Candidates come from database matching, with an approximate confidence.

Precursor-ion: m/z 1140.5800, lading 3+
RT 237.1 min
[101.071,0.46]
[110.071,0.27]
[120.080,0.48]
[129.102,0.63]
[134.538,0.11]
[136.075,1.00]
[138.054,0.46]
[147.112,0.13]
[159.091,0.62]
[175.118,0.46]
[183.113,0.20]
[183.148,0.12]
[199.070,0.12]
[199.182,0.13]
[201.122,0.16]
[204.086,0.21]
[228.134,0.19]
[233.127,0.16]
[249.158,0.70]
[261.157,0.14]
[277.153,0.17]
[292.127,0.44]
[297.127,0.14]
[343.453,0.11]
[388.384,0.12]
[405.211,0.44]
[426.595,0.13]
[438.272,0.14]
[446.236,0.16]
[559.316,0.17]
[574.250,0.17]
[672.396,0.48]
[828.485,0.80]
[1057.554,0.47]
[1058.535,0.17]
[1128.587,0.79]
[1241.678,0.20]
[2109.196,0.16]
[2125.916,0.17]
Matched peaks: 101.07 is Q immonium | 110.07 is H immonium | 136.08 is Y immonium | 175.12 is y1 | 228.13 is int QV | 249.16 is a2 | 277.15 is b2 | 292.13 is int YQ | 405.21 is b3 | 446.24 is y4 | 559.32 is y5 | 672.40 is y6 | 828.49 is y8 | 1057.55 is y10 | 1128.59 is y11 | 1241.68 is y12
Sequence: LYQVEYAMEAIGHAGTC(cam)LGILANDGVLLAAER as its M+1 isotope, 0.90
Chemical formula: C150H240N40O47S2 | Monoisotopic mass: 3417.7061 Da | Bonds covered: 10 of 31 | Source protein: Proteasome subunit alpha type-4 (PSMA4, P25789) | Residues: 18-49 | Precursor neutral mass: 3418.718 Da (M+1 peak)

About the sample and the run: Source species: Homo sapiens. Sample details: material: primary fibroblasts; treatment: interleukin 1-beta; extract: cytoplasmic fraction; method: Q Exactive, data-dependent, label-free. Protein digestion was performed with trypsin. The method of fragmentation was HCD.